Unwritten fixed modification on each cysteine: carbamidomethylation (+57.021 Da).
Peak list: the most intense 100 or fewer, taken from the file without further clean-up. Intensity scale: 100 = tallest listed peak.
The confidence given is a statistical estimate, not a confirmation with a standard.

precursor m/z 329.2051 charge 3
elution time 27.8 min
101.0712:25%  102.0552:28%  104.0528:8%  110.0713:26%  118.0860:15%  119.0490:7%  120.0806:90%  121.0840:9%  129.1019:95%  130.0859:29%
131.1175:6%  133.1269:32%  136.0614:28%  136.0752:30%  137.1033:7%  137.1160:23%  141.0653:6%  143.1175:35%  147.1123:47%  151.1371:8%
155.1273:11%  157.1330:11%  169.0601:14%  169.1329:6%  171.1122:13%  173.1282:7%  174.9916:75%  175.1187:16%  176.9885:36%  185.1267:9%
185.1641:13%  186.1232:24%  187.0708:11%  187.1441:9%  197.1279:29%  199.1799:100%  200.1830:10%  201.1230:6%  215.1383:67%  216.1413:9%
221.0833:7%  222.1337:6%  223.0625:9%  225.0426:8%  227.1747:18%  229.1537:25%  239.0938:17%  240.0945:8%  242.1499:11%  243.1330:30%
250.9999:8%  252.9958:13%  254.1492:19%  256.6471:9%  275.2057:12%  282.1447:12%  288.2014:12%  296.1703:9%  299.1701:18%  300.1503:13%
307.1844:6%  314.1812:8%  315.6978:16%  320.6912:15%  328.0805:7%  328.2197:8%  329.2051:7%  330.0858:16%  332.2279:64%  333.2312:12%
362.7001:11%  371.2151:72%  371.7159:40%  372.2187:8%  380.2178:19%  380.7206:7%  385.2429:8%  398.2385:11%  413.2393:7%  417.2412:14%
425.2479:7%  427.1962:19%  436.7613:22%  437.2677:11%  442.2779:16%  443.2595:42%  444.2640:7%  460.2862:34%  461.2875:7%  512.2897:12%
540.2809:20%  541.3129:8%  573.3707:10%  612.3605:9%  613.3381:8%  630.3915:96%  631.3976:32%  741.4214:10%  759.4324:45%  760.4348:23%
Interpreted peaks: a2 at 199.18; y6 at 630.39; y1-H2O at 129.10; y7-H2O²⁺ at 371.22; y3 at 332.23; y1 at 147.11; y7 at 759.43; y4-NH3 at 443.26; y7-H2O²⁺ M+1 at 371.72; y4 at 460.29; y6 M+1 at 631.40; y1-NH3 at 130.09; imm(E) at 102.06; imm(Q) at 101.07; y7 M+1 at 760.43; y8²⁺ at 436.76; y7²⁺ at 380.22; b2 at 227.17; int GLQ at 299.17; y6²⁺ at 315.70; y4-H2O at 442.28; y2 at 275.21; y3 M+1 at 333.23; y5 at 573.37; a2 M+1 at 200.18; y7-H2O at 741.42; a4 at 385.24; y7-H2O²⁺ M+2 at 372.22; int QGK at 314.18; y4 M+1 at 461.29; y7²⁺ M+1 at 380.72; b4 at 413.24; parent³⁺ at 329.21; y4-NH3 M+1 at 444.26; y6-NH3²⁺ at 307.18; y4-NH3²⁺ at 222.13
ID: LLEGLQGKK (0.99)
PTMs: none
Formula: C44H80N12O13
Theoretical neutral mass: 984.5968 Da
Precursor mass error: -3.4 ppm
Protein's organism: Homo sapiens
Observed mass: 984.593 Da
Stretches of unproven order: none

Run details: Organism of origin: Homo sapiens. Sample conditions: extract: whole proteome; method: triplex SILAC (light/medium/heavy), basic reversed-phase fractionation, Q Exactive; silac mix: light lenalidomide 1 uM, medium lenalidomide 10 uM, heavy DMSO; fraction: 12. Digestion protease: trypsin. Fragmentation technique: HCD.